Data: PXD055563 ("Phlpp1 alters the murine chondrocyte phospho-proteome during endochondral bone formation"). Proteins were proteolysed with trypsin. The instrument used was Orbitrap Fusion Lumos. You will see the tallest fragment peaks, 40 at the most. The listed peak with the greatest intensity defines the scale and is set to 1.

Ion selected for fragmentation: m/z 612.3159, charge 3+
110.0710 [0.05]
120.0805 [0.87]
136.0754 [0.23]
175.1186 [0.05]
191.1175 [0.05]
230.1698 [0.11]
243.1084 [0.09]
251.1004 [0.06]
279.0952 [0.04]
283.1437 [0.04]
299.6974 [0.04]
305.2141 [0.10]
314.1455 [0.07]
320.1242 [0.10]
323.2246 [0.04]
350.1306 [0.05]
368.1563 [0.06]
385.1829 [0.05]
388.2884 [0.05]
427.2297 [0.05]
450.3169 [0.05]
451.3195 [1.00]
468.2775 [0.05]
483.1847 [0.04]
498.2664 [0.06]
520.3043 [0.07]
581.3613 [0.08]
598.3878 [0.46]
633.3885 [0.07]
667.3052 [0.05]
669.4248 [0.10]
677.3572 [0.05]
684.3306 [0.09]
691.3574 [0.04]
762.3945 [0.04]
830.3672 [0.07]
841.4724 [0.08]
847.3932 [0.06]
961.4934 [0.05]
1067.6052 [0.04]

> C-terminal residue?
K (lysine).

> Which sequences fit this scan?
LANQAADYFGDAFK(+304.21)
Conf.: secure, 99%
Also possible: none

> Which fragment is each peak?
451.3195	y1
120.0805	immonium F
598.3878	y2
136.0754	immonium Y
305.2141	whole tag
320.1242	internal FGD
669.4248	y3
684.3306	b7
243.1084	internal NQ
581.3613	y2-17
841.4724	y5
314.1455	internal ANQ
830.3672	b8-17
498.2664	b5
847.3932	b8
251.1004	internal DY-28
667.3052	b7-17
385.1829	internal ANQA
427.2297	b4
299.6974	y2^2
279.0952	internal DY
483.1847	internal DYFG

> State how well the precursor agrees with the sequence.
The error is +2.0 ppm relative to the theoretical m/z of 612.3147.

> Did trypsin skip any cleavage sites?
Zero.

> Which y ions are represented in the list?
y1, y2, y3 and y5.

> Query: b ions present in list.
b4, b5, b7 and b8.